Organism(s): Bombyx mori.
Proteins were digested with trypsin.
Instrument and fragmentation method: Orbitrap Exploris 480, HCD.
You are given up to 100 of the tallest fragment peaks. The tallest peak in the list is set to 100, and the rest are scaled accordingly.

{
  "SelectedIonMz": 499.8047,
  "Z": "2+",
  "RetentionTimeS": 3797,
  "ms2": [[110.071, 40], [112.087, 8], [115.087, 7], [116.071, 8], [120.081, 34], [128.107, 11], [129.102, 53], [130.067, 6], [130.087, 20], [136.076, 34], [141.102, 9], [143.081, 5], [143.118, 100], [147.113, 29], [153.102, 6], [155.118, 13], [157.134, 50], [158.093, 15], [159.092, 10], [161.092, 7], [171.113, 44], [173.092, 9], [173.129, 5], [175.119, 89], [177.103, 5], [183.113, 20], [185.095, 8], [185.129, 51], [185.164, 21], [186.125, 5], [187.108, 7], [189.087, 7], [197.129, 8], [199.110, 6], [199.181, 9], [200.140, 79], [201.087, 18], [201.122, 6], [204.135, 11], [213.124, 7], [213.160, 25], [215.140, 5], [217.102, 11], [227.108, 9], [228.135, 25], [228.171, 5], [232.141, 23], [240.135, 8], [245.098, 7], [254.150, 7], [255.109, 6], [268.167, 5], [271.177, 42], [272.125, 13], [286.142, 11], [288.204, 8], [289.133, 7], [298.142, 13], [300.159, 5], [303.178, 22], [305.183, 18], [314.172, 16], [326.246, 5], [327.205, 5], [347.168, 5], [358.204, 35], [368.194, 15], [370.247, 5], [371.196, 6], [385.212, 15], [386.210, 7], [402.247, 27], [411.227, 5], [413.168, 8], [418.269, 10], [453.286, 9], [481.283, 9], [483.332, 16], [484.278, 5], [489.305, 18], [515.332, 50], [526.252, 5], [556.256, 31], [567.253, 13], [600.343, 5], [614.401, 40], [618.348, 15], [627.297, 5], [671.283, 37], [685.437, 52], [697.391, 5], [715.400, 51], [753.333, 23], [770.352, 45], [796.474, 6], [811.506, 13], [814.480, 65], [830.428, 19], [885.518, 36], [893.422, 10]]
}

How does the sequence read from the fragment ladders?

Neutral mass 997.595 Da (precursor m/z 499.8047, 2+).

y ladder from the C-terminus, baseline water + proton = 19.018:
y1 175.119: +156.101 = R
y 303.178: +128.059 = a gap that could be Q, or A + G
y 402.247: +99.069 = V
y 515.332: +113.085 = L/I
y 614.401: +99.069 = V
y 685.437: +71.036 = A
y 814.480: +129.043 = E
y 885.518: +71.038 = A
What remains between the final y ion and the whole peptide (MH+)? 113.08 = L/I

The b ions, taken from the N-terminus, build up from a proton (1.007):
b2 185.129: +184.122 = a gap that could be A + L/I
b3 314.172: +129.043 = E
b4 385.212: +71.040 = A
b5 484.278: +99.066 = V

That gives LAEAVLV{128.059}R; these steps do not settle the rest. L stands for leucine or isoleucine, which have the same mass.

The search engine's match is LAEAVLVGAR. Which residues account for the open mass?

- GA: calculated 128.059, observed 128.059
Peptide mass: 997.592 Da (calculated).

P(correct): 0.99
Peaks accounted for:
112.087	immonium R-17
157.134	a2
158.093	y1-17
175.119	y1
185.129	b2
228.135	internal-VGA
272.125	internal-AEA
300.159	internal-EAV
303.178	y3
314.172	b3
371.196	internal-AEAV
385.212	b4
402.247	y4
484.278	b5
515.332	y5
614.401	y6
685.437	y7
796.474	y8-18
814.480	y8
885.518	y9
Likely interfering peptide: GLDPEALTGK/2 at m/z 500.77, with y1 147.113, b2 171.113, y2 204.135, b3 286.142, y3 305.183, y4 418.269, y5 489.305, y6 618.348, y7 715.400, y8 830.428